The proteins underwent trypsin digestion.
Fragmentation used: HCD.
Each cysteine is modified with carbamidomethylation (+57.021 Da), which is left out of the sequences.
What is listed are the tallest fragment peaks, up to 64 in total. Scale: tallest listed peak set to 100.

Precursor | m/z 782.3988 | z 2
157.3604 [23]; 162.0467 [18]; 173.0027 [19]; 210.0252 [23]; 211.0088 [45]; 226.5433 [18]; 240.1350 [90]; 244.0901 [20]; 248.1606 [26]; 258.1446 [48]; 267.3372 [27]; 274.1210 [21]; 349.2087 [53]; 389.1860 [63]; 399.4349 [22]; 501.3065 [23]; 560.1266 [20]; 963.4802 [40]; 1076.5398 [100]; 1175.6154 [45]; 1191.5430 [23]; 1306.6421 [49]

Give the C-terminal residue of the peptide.
K, lysine.

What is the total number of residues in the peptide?
Its length is 13 residues.

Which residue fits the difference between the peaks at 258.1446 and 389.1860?
A difference of 131.0414 is observed; it matches methionine (M), residue mass 131.0405.

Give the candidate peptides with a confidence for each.
* EKMVLNEEEITTK (prob. 0.99)

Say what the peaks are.
1076.5398 is y9 | 240.1350 is b2-H2O | 389.1860 is b3 | 349.2087 is y3 | 258.1446 is b2 | 1175.6154 is y10 | 248.1606 is y2

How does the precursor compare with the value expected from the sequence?
The theoretical m/z is 782.4004, which gives an error of -2.0 ppm.